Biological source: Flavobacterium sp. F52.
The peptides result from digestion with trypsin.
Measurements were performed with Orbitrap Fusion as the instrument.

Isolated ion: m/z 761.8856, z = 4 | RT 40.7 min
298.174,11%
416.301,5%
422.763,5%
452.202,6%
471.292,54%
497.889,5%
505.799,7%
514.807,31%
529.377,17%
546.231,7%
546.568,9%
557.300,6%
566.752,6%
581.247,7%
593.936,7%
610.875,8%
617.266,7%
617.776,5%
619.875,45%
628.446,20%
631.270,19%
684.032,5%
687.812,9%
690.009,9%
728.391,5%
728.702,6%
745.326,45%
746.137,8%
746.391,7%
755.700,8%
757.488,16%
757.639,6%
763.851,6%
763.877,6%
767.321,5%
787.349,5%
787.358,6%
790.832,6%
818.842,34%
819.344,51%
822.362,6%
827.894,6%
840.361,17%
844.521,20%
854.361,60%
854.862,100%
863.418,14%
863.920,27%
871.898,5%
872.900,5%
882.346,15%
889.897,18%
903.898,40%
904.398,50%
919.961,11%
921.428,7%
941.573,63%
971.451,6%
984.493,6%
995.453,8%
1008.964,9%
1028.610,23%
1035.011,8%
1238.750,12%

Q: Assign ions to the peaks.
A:
854.862,b14^2+ iso1
941.573,y8
854.361,b14^2+
471.292,y8^2+
819.344,b13^2+ iso1
904.398,b15^2+ iso1
619.875,y11^2+
745.326,b12^2+
903.898,b15^2+
818.842,b13^2+
514.807,y9^2+
1028.610,y9
844.521,y7
628.446,y5
631.270,b10^2+
529.377,y4
757.488,y6
882.346,b7
1238.750,y11
298.174,internal PLS
687.812,b11^2+
1008.964,b17^2+
546.568,b13^3+ iso1
610.875,y11-H2O^2+
505.799,y9-H2O^2+
581.247,b5
546.231,b13^3+
452.202,b4
757.639,parent-NH3^4+
566.752,b9^2+
422.763,y7^2+
416.301,y3
684.032,y18^3+
767.321,b6

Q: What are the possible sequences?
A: GAWHEWDIHEIDM(ox)AVPLSPSEVLLKR
Chance of being right: 0.99

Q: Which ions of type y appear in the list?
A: y3, y4, y5, y6, y7, y8, y9, y11 and y18.

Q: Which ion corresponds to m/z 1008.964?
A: Ion: b17^2+. m/z: 1008.964. Corresponds to the first 17 residues (GAWHEWDIHEIDMAVPL), charge 2+.

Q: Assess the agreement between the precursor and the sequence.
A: Referenced to the computed m/z of 761.8879, the error is -3.0 ppm.